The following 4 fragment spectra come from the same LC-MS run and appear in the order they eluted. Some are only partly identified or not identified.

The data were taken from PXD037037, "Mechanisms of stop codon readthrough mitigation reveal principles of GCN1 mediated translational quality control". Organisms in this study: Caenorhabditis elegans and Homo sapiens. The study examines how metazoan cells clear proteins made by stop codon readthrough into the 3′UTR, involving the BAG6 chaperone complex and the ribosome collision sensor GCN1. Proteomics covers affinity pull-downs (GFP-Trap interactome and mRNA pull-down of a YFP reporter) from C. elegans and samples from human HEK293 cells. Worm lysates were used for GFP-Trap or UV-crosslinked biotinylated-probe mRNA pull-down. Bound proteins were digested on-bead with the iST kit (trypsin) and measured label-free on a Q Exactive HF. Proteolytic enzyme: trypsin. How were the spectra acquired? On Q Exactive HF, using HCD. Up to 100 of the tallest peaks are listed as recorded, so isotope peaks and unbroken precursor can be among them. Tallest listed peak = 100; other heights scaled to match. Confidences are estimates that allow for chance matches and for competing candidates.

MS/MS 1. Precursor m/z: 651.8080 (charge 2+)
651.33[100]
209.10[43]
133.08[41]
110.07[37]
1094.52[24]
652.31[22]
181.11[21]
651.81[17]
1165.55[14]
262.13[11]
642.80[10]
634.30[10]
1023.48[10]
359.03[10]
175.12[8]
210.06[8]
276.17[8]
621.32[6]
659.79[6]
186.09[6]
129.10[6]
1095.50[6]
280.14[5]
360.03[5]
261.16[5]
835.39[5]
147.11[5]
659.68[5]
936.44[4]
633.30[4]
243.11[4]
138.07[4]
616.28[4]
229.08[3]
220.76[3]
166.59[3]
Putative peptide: HAASTGQSASETR [98%]
Explained intensity: 51% | Bonds covered: 7 of 12 | From protein: Mitochondrial import inner membrane translocase subunit tim-16 (F45G2.8, O62250) | Residues: 39-51 | Order taken from the database: G6-E11
Fragment matches: immonium H (110.07), y1+ (175.12), a2+ (181.11), GQ internal (186.09), b2+ (209.10), b3-H2O+ (262.13), y2+ (276.17), b3+ (280.14), precursor-H2O++ (642.80), precursor++ (651.81), precursor++ isotope (652.31), y8+ (835.39), y9+ (936.44), y10+ (1023.48), y11+ (1094.52), y12+ (1165.55)

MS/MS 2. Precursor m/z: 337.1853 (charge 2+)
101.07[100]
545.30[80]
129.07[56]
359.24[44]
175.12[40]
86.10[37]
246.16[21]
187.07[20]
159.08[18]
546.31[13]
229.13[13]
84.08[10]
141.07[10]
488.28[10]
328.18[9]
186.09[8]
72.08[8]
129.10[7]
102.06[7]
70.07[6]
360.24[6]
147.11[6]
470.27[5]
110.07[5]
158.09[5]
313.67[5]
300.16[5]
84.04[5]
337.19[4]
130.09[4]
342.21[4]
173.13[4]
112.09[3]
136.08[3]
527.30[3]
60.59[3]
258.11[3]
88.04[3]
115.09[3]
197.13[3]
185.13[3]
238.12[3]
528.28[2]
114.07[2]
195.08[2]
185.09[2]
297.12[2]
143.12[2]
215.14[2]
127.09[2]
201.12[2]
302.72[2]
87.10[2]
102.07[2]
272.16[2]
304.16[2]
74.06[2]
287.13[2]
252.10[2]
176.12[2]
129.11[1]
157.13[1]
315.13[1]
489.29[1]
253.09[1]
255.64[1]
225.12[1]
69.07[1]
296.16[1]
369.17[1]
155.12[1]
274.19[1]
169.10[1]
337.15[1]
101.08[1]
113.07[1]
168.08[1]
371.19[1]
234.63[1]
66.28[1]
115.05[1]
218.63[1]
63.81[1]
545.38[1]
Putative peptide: GAGEIAR [85%]
Explained intensity: 80% | Bonds covered: 5 of 6 | From protein: Probable glutathione S-transferase 7 (gst-7, P91253) | Residues: 13-19 | Order taken from the database: G1-A2
Fragment matches: immonium E-H2O (84.04), immonium L/I (86.10), immonium L/I isotope (87.10), a2+ (101.07), immonium E (102.06), a2+ isotope (102.07), immonium R-NH3 (112.09), b2+ (129.07), immonium R (129.11), IA-CO internal (157.13), a3+ (158.09), GE-CO internal (159.08), b3-H2O+ (168.08), y1+ (175.12), y1+ isotope (176.12), IA internal (185.13), b3+ (186.09), GE internal (187.07), y2-NH3+ (229.13), y2+ (246.16), AGE internal (258.11), a4+ (287.13), b4-H2O+ (297.12), GEI internal (300.16), b4+ (315.13), precursor-H2O++ (328.18), y3-NH3+ (342.21), y3+ (359.24), y3+ isotope (360.24), AGEI internal (371.19), y4-H2O+ (470.27), y4+ (488.28), y4+ isotope (489.29), y5-H2O+ (527.30), y5+ (545.30), y5+ isotope (546.31)

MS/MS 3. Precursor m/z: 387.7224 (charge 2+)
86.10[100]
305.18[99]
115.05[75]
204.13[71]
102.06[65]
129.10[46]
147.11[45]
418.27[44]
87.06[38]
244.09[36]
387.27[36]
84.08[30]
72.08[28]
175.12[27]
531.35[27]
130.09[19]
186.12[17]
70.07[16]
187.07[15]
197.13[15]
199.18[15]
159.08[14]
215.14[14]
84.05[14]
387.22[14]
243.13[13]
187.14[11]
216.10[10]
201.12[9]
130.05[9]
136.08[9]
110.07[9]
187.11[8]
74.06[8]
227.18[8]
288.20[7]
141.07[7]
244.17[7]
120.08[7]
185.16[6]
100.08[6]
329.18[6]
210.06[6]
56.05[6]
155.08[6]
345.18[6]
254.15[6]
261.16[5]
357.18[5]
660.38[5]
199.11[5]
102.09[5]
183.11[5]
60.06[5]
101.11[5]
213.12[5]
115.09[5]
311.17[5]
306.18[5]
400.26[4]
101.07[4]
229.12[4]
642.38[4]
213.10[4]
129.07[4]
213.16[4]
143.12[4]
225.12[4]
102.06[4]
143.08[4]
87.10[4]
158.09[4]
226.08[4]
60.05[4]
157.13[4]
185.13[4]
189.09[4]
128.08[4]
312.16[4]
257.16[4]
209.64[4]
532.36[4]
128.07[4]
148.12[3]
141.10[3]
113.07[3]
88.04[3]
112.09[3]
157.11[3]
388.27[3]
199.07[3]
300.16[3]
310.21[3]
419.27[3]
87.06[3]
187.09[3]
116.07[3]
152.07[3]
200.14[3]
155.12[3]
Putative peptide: GGELITGK [95%]
Explained intensity: 72% | Bonds covered: 6 of 7 | From protein: Arrestin C-terminal-like domain-containing protein (arrd-25, Q17624) | Residues: 25-32 | Order taken from the database: none
Fragment matches: immonium T (74.06), immonium E-H2O (84.05), immonium K-NH3 (84.08), immonium L/I (86.10), a2+ (87.06), immonium L/I isotope (87.10), immonium K (101.11), immonium E (102.06), b2+ (115.05), y1-H2O+ (129.10), y1-NH3+ (130.09), TG-H2O internal (141.07), y1+ (147.11), y1+ isotope (148.12), TG internal (159.08), y2-H2O+ (186.12), GE internal (187.07), y2-NH3+ (187.11), IT-CO internal (187.14), IT-H2O internal (197.13), LI-CO internal (199.18), y4-NH3++ (201.12), y2+ (204.13), y4++ (209.64), IT internal (215.14), a3+ (216.10), EL-H2O internal (225.12), b3-H2O+ (226.08), LI internal (227.18), EL internal (243.13), b3+ (244.09), GEL internal (300.16), y3+ (305.18), y3+ isotope (306.18), a4+ (329.18), b4+ (357.18), y4-H2O+ (400.26), y4+ (418.27), y4+ isotope (419.27), y5+ (531.35), y5+ isotope (532.36), y6-H2O+ (642.38)

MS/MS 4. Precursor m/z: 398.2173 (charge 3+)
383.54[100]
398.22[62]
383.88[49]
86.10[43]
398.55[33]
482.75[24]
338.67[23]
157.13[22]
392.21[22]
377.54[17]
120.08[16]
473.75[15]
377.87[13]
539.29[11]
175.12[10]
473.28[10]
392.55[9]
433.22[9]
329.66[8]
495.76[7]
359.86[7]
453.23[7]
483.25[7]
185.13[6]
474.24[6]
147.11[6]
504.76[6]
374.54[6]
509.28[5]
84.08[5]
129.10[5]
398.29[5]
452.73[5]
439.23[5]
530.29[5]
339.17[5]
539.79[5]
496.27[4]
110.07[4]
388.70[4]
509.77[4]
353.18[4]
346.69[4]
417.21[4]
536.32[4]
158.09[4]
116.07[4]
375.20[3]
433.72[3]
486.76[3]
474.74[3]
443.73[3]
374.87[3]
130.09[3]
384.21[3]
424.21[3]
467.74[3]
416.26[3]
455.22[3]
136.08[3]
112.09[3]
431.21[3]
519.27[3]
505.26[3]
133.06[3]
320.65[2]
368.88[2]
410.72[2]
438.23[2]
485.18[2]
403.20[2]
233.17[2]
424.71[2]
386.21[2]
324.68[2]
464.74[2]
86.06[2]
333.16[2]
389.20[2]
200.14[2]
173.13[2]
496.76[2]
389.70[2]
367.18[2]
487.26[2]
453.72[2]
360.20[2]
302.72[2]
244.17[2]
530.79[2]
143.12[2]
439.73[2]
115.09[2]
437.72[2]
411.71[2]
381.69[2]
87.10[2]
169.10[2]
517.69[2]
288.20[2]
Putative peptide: no confident match